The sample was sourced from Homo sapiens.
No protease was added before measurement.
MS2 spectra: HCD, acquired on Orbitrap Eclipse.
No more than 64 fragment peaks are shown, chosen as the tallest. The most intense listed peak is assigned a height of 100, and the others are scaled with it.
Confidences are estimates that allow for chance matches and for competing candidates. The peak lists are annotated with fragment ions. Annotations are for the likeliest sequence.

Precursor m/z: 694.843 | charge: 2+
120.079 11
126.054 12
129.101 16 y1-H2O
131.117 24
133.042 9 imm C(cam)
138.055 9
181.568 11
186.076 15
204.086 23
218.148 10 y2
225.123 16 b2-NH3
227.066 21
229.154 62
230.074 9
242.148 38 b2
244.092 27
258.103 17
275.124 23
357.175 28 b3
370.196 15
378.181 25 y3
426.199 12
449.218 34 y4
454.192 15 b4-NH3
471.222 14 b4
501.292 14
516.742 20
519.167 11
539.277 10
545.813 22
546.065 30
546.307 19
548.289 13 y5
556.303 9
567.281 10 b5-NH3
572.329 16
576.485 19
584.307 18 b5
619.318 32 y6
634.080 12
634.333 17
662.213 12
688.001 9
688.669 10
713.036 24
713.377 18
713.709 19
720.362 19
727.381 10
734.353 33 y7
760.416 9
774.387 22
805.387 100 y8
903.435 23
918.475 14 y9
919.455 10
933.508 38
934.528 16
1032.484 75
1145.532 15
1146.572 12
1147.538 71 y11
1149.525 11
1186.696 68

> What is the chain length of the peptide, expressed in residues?
A total of 13 residues.

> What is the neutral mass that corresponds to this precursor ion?
First m/z − 1.00728, then × 2: 1387.671 Da.

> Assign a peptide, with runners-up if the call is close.
1. LQDNIADAVAC(cam)AK	0.99

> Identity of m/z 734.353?
m/z 734.353 is identified as y7, representing the last 7 residues (DAVACAK), charge 1+.

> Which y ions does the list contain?
y2, y3, y4, y5, y6, y7, y8, y9 and y11.

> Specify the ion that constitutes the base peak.
m/z 805.387 corresponds to y8, i.e. the last 8 residues (ADAVACAK), charge 1+.